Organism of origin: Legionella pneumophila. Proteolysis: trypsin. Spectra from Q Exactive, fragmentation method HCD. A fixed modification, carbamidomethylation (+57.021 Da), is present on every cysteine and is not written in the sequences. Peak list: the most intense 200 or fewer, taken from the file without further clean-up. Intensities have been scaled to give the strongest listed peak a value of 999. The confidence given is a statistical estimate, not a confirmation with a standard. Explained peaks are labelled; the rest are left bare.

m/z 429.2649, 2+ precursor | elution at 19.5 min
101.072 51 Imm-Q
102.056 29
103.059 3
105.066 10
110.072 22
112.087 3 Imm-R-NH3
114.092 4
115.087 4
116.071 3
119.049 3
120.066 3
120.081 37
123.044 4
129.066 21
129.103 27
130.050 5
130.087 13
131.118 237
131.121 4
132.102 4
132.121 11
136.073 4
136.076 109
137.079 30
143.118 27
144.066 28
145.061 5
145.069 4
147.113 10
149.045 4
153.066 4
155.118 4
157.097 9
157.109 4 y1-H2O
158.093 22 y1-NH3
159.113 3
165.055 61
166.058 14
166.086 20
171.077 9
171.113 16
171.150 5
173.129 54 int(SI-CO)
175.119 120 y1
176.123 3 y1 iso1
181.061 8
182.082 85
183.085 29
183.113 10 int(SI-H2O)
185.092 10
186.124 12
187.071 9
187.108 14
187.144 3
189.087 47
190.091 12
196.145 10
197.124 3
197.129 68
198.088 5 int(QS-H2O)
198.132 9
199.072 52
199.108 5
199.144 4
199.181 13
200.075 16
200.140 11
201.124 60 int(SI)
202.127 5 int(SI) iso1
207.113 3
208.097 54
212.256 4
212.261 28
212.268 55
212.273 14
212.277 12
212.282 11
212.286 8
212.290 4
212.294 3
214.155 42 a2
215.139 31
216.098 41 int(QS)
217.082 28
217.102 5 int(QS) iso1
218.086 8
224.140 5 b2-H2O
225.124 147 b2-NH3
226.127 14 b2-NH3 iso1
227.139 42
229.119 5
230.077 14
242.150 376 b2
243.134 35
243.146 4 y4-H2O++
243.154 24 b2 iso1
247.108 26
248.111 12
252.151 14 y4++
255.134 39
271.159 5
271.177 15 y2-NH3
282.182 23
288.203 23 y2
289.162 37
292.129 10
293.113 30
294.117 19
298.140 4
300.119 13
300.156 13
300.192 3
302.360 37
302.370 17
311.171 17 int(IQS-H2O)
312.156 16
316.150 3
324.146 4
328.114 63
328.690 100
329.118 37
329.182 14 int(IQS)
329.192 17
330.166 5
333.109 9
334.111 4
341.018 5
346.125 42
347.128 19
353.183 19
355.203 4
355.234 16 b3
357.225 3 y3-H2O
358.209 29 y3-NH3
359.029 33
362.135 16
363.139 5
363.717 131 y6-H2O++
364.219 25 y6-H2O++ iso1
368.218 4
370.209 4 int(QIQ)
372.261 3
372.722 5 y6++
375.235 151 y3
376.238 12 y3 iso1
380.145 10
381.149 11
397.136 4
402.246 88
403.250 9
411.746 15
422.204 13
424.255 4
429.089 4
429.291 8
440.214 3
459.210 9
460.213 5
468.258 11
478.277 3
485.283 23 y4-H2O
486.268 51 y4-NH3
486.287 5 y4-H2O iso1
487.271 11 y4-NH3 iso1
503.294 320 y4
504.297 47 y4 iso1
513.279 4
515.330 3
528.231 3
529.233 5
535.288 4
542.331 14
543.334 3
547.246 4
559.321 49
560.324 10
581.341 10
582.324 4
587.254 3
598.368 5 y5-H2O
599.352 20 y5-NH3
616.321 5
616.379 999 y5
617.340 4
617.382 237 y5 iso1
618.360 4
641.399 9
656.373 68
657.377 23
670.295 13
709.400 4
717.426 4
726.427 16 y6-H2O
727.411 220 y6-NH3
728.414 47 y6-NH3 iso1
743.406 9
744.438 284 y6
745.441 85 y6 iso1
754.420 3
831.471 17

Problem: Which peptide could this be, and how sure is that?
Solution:
- IQIQSIR, 99%